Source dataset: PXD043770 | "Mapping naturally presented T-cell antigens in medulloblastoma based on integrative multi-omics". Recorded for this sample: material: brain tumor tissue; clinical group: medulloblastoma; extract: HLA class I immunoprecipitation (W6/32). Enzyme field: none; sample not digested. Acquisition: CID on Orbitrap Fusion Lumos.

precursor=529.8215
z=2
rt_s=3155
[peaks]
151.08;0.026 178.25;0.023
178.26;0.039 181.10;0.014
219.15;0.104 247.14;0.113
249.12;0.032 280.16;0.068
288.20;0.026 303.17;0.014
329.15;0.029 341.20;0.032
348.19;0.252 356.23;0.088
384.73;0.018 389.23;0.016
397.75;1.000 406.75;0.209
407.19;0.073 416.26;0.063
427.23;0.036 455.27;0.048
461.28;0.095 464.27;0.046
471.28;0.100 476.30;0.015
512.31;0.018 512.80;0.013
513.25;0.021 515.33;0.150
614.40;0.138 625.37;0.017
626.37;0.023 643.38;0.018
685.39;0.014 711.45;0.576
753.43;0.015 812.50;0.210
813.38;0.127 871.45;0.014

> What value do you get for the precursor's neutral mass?
In daltons, 1057.628, from (m/z − 1.00728) × 2.

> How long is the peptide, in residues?
9 residues long.

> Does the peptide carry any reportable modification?
Nope.

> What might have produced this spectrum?
VFTPVVQRI - 0.99

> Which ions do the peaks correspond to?
219.15 a2+, 247.14 b2+, 249.12 internal FT, 288.20 y2+, 348.19 b3+, 356.23 y6++, 397.75 y7-H2O++, 406.75 y7++, 416.26 y3+, 427.23 b4-H2O+, 455.27 b8-H2O++, 464.27 b8++, 471.28 y8-H2O++, 515.33 y4+, 614.40 y5+, 625.37 b6-H2O+, 643.38 b6+, 711.45 y6+, 753.43 b7-H2O+, 812.50 y7+

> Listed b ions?
b2, b3, b6 and b8.

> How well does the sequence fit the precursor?
Calculated m/z 529.8215 implies an error of 0.0 ppm.